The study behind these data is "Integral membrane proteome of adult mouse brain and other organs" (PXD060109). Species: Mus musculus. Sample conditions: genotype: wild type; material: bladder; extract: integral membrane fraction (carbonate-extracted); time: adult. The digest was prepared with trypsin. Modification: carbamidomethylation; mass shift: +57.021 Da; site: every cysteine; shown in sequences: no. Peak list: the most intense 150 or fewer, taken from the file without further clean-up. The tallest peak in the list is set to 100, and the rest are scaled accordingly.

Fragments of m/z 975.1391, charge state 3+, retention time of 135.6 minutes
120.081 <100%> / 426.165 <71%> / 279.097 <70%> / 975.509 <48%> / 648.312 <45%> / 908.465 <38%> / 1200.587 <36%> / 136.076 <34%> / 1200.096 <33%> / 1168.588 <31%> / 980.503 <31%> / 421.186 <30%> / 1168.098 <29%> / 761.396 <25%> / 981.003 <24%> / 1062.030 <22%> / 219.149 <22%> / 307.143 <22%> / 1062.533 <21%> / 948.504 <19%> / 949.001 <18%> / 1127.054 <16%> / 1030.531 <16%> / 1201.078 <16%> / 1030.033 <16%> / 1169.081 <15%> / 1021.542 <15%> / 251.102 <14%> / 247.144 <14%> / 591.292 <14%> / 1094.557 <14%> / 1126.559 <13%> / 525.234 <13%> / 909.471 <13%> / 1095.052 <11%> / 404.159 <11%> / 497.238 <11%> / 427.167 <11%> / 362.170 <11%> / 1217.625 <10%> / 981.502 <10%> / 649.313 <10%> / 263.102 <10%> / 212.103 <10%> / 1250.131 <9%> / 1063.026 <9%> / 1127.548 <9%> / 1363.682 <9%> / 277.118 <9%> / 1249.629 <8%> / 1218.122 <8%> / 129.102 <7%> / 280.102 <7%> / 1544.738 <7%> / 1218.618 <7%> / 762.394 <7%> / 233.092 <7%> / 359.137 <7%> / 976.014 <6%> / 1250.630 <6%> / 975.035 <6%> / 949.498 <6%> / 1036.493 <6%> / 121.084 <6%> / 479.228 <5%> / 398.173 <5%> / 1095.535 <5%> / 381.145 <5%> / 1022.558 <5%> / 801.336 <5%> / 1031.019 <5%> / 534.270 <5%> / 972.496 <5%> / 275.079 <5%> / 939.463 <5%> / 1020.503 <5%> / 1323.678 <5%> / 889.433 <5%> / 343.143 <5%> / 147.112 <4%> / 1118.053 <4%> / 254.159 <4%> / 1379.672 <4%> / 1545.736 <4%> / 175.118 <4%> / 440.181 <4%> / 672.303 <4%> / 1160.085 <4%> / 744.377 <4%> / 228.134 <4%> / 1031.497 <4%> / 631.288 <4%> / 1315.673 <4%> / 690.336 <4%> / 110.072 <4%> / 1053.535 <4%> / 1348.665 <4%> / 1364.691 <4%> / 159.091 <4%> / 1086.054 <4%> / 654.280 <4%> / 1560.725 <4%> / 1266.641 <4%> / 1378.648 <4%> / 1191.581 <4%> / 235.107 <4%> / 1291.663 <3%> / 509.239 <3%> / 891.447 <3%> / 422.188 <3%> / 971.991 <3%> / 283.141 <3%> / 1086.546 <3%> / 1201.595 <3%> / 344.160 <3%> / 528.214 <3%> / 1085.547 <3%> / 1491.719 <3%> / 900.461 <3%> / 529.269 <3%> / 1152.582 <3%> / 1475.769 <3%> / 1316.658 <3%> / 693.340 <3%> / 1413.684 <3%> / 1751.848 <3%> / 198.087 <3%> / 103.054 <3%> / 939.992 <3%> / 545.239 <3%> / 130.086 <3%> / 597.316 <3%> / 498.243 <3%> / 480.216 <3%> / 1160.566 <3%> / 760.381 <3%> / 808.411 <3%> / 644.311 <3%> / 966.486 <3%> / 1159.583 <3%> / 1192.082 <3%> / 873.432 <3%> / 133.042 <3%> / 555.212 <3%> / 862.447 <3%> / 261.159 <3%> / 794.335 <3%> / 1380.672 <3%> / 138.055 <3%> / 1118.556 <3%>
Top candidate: YDFVFEYPRPVM(ox)PNMIFLGGINCK (0.50); YDFVFEYPRPVM(ox)PNMIFIGGINCK (0.50)
Leucine and isoleucine cannot be told apart here.
Annotation, assuming the first: y1 147.112, y2 307.143, y3 421.186, y4 534.270, y5 591.292, y6 648.312, y7 761.396, y8 908.465, y9 1021.542, y10 1152.582, y11 1266.641, y12 1363.682, y17 2+ 980.503, y18 2+ 1062.030, y19 2+ 1126.559, y20 2+ 1200.096, y21 2+ 1249.629, b2 279.097, b3 426.165, b4 525.234, b5 672.303, b6 801.336, b11 1413.684, b12 1560.725, y1-H2O 129.102, y1-NH3 130.086, y3-NH3 404.159, y6-NH3 631.288, y7-NH3 744.377, y8-NH3 891.447, y17-CH4SO 2+ 948.504, y17-NH3 2+ 971.991, y18-CH4SO 2+ 1030.033, y19-CH4SO 2+ 1094.557, y19-NH3 2+ 1118.053, y20-NH3 2+ 1191.581, y21-CH4SO 2+ 1217.625, a2 251.102, a3 398.173, a4 497.238, a5 644.311, internal PN 212.103, internal FV-CO 219.149, internal IN 228.134, internal DF-CO 235.107, internal FV 247.144, internal PR 254.159, internal IF 261.159, internal DF 263.102, internal NC 275.079, internal FE 277.118, internal PNM 343.143, internal PVM(ox) 344.160, internal M(ox)PN 359.137, internal DFV 362.170, internal FEY 440.181, internal DFVF 509.239, internal PRPVM(ox) 597.316, imm(F) 120.081, imm(C(cam)) 133.042, imm(Y) 136.076, imm(F) 13C 121.084, b2 13C 280.102, y3 13C 422.188, b3 13C 427.167, a4 13C 498.243, y6 13C 649.313, y7 13C 762.394, y8 13C 909.471, y17-CH4SO 2+ 13C 949.001, y17-CH4SO 2+ 13C2 949.498, y17-NH3 2+ 13C 972.496, y17 2+ 13C 981.003, y17 2+ 13C2 981.502, y18-CH4SO 2+ 13C 1030.531, y18 2+ 13C 1062.533, y18 2+ 13C2 1063.026, y19-CH4SO 2+ 13C 1095.052, y19-NH3 2+ 13C 1118.556, y19 2+ 13C 1127.054, y19 2+ 13C2 1127.548, y20-NH3 2+ 13C 1192.082, y20 2+ 13C 1200.587, y21-CH4SO 2+ 13C 1218.122, y21-CH4SO 2+ 13C2 1218.618, y21 2+ 13C 1250.131, y21 2+ 13C2 1250.630, y12 13C 1364.691